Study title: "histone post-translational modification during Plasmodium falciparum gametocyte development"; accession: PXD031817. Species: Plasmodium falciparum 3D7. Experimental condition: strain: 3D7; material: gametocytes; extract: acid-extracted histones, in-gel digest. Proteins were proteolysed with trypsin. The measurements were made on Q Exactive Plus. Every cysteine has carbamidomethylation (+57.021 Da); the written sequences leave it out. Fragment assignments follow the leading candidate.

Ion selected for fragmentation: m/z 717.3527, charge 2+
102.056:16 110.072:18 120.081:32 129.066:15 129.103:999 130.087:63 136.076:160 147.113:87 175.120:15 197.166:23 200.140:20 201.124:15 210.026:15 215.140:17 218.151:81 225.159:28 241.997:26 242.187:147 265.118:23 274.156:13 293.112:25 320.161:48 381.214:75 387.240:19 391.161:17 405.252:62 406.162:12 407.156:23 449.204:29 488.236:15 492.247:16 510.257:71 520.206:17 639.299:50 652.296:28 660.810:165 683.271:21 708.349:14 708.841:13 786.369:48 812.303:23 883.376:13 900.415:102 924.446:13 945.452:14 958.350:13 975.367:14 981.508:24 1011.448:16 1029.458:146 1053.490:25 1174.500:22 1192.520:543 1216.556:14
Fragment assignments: y1 +K = 147.113; y2 +A = 218.151; y3 +Y = 381.214; y4 +E = 510.257; y5 +E = 639.299; y6 +F = 786.369; y7 +N = 900.415; y8 +E = 1029.458; y9 +Y = 1192.520; y10++ +K = 660.810; b2 +LK = 242.187; b3 +Y = 405.252; b7 = 924.446; b8 +E = 1053.490; b9 +Y = 1216.556; y1-H2O = 129.103; y1-NH3 = 130.087; y2-H2O = 200.140; y2-NH3 = 201.124; y4-H2O = 492.247; y8-H2O = 1011.448; y9-H2O = 1174.500; y10-NH3++ = 652.296; b2-NH3 = 225.159; b3-H2O = 387.240; precursor-H2O++ = 708.349; precursor-NH3++ = 708.841; YE-CO internal = 265.118; YE internal = 293.112; ENF internal = 391.161; FEE internal = 406.162; YEN internal = 407.156; ENFE internal = 520.206; Imm-E = 102.056; Imm-F = 120.081; Imm-Y = 136.076
Peptide call: LKYENFEEYAK - 0.99
Mods: none | Chemical formula: C67H96N14O21 | Mass error: +2.4 ppm | Bonds covered: 10 of 10 | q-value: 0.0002 | From protein: Plasmodium RESA N-terminal domain-containing protein (PF3D7_1102500, Q8IIX5) | Protein positions: 228-238 | Order not shown by the fragments: none